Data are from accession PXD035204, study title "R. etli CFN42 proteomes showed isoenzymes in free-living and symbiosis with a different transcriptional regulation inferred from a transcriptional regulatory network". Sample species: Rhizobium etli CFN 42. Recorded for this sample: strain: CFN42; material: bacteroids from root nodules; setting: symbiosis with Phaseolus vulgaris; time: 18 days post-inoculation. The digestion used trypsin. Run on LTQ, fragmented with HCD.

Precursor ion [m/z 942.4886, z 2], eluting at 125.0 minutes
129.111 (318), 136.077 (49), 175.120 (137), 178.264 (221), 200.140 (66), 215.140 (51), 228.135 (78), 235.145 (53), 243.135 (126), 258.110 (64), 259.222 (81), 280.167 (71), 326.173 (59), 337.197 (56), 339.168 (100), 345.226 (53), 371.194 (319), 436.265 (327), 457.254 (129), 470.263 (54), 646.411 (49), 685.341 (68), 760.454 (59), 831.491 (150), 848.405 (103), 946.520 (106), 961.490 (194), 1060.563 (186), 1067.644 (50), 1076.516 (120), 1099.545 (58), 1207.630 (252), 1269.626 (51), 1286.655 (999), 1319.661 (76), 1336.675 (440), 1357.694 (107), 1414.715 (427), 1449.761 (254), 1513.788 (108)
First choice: IEQVGAPLDLYNNPANR
P(correct): 99%
Modified residues: none
Monoisotopic mass: 1882.9537 Da
Precursor error: +4.7 ppm
Share of listed intensity explained: 53%
Bonds covered: 11 of 16
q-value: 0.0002
Source protein: Probable sugar ABC transporter, ATP binding protein (RHE_CH00086, Q2KE24)
Order taken from the database: I1-E2, P7-L8, P14-N16
Ion assignments:
* 175.120 = y1 +R
* 457.254 = y4 +PAN
* 685.341 = y6 +NN
* 848.405 = y7 +Y
* 961.490 = y8 +L
* 1076.516 = y9 +D
* 1286.655 = y11 +PL
* 1357.694 = y12 +A
* 1414.715 = y13 +G
* 1513.788 = y14 +V
* 243.135 = b2 +IE
* 371.194 = b3 +Q
* 470.263 = b4 +V
* 1269.626 = y11-NH3
* 215.140 = a2
* 200.140 = int(QV-CO)
* 228.135 = int(QV)
* 258.110 = int(EQ)
* 326.173 = int(PLD)
* 136.077 = imm. Y